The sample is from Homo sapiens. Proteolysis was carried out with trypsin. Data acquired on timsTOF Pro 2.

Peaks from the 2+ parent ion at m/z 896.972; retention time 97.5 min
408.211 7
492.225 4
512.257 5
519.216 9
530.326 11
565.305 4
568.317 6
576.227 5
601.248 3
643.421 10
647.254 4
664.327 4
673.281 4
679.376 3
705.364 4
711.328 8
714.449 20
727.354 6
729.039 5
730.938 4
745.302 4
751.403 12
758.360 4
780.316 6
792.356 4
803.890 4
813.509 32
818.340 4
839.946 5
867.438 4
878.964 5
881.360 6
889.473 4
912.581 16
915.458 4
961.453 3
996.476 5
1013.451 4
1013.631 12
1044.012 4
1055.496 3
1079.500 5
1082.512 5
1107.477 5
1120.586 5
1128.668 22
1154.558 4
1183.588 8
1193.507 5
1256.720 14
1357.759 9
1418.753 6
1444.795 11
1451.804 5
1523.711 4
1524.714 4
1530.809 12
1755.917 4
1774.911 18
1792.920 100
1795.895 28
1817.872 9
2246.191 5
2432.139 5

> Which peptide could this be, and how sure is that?
1. GGFSSTQDTVVALQALAK - 0.99

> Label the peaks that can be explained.
* 530.326 = y_5
* 643.421 = y_6 +L
* 714.449 = y_7 +A
* 813.509 = y_8 +V
* 912.581 = y_9 +V
* 1013.631 = y_10 +T
* 1128.668 = y_11 +D
* 1256.720 = y_12 +Q
* 1357.759 = y_13 +T
* 679.376 = y_13^2+
* 1444.795 = y_14 +S
* 839.946 = y_16^2+ +FS
* 780.316 = b_8
* 881.360 = b_9 +T
* 1079.500 = b_11 +VV
* 519.216 = b_6-H2O

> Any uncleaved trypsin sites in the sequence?
Missed cleavages: none.

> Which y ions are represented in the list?
y5, y6, y7, y8, y9, y10, y11, y12, y13, y14 and y16.

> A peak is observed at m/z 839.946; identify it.
For m/z 839.946, the assignment is y_16^2+: the last 16 residues (FSSTQDTVVALQALAK), charge 2+.

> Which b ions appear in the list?
b8, b9 and b11.